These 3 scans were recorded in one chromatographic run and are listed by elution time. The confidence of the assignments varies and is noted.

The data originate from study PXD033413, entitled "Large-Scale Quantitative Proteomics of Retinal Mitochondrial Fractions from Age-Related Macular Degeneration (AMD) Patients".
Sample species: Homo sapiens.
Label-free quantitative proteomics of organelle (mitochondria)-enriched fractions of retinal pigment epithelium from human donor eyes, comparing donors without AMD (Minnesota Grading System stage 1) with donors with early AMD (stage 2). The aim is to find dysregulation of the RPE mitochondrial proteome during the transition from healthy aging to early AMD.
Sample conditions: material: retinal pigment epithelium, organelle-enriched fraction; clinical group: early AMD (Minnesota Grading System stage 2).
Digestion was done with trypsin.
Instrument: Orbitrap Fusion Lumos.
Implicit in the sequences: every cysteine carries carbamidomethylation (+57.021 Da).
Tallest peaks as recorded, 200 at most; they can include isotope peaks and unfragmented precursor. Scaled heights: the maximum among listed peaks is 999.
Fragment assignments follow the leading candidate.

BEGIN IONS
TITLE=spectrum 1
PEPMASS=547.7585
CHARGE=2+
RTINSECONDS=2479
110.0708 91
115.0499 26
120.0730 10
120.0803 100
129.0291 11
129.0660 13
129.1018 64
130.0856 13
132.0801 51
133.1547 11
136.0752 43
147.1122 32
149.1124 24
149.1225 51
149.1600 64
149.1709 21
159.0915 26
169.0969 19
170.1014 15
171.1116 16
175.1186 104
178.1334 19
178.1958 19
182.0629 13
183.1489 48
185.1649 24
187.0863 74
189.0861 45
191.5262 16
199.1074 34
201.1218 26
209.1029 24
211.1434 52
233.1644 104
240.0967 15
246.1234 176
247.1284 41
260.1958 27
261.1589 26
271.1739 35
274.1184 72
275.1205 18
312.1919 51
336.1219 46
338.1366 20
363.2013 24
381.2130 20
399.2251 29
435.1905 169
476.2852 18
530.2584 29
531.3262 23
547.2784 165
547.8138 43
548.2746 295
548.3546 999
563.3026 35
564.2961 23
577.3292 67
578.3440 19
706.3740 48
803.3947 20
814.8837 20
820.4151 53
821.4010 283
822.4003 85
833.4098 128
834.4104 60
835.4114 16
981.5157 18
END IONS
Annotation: -
What it could be: unidentified
Measured neutral mass: 1093.502 Da

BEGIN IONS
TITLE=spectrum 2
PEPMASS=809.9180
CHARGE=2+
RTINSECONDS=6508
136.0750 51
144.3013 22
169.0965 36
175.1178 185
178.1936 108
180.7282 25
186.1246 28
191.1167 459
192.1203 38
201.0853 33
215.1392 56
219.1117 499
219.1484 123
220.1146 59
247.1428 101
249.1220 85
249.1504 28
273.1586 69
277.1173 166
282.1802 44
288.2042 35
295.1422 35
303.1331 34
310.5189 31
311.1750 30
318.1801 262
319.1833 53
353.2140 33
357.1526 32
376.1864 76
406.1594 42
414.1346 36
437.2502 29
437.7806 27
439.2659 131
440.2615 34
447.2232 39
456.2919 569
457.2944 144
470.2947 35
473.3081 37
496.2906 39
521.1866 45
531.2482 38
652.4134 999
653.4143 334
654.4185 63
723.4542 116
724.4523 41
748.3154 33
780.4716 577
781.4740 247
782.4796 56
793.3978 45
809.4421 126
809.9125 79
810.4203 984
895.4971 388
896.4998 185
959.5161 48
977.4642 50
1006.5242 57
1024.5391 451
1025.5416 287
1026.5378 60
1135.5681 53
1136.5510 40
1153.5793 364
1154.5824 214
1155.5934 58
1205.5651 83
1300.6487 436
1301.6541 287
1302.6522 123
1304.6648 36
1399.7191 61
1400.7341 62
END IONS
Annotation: -
What it could be: none found
Measured neutral mass: 1617.821 Da

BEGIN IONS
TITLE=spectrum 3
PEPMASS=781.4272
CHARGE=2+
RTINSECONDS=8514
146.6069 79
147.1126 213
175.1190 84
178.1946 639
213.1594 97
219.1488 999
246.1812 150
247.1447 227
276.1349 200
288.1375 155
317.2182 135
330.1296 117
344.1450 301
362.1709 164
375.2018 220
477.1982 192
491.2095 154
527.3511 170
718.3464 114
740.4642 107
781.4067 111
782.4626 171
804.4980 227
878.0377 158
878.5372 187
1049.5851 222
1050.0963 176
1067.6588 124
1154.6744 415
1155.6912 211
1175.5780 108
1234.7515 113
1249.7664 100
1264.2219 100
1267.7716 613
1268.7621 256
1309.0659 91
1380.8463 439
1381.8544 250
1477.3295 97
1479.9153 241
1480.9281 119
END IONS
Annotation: -
What it could be: unknown
Measured neutral mass: 1560.840 Da
A peptide near this m/z would explain some peaks: FVDDLFQVILSTSRPVPLAVK (3+), giving 147.1126 is y1; 246.1812 is y2; 247.1447 is b2; 317.2182 is y3; 362.1709 is b3; 477.1982 is b4; 527.3511 is y5; 1067.6588 is y10; 1267.7716 is y12